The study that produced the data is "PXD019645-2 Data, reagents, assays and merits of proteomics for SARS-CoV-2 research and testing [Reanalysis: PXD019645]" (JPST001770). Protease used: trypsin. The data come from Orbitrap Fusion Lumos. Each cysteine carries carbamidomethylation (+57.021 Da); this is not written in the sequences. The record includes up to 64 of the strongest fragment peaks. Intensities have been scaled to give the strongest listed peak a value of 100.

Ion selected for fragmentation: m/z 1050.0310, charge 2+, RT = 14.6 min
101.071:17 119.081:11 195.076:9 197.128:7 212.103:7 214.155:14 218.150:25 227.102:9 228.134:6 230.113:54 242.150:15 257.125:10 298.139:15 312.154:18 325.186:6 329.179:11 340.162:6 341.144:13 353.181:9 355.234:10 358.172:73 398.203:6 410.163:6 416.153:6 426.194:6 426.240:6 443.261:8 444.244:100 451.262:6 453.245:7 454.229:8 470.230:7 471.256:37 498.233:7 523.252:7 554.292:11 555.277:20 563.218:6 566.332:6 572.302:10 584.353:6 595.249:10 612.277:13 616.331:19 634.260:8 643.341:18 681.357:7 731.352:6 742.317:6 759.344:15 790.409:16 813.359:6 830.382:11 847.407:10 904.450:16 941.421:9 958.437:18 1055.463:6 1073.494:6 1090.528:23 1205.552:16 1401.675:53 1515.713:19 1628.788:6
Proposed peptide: TQQLLNPVDWNFAQPEAK - 0.99
Mods: none
Chemical formula: C95H143N25O29
Theoretical neutral mass: 2098.0484 Da
Error: -0.4 ppm
Intensity explained: 79%
Residues whose order the peaks leave open: T1-Q2, P7-V8, P15-E16, A17-K18
Assigned peaks: 218.150 [y(2)], 444.244 [y(4)], 572.302 [y(5)], 643.341 [y(6)], 790.409 [y(7)], 904.450 [y(8)], 1090.528 [y(9)], 1205.552 [y(10)], 1401.675 [y(12)], 1515.713 [y(13)], 230.113 [b(2)], 358.172 [b(3)], 471.256 [b(4)], 329.179 [y(3)-H2O], 554.292 [y(5)-H2O], 555.277 [y(5)-NH3], 1073.494 [y(9)-NH3], 212.103 [b(2)-H2O], 340.162 [b(3)-H2O], 341.144 [b(3)-NH3], 453.245 [b(4)-H2O], 454.229 [b(4)-NH3], 566.332 [b(5)-H2O], 681.357 [b(6)-NH3], 443.261 [a(4)], 197.128 [internal PV], 214.155 [internal QL-CO], 227.102 [internal PE], 228.134 [internal LN], 242.150 [internal QL], 257.125 [internal QQ], 298.139 [internal PEA], 312.154 [internal PVD], 325.186 [internal LNP], 355.234 [internal QLL], 416.153 [internal DWN], 498.233 [internal PVDW], 612.277 [internal PVDWN], 759.344 [internal PVDWNF], 101.071 [imm(Q)]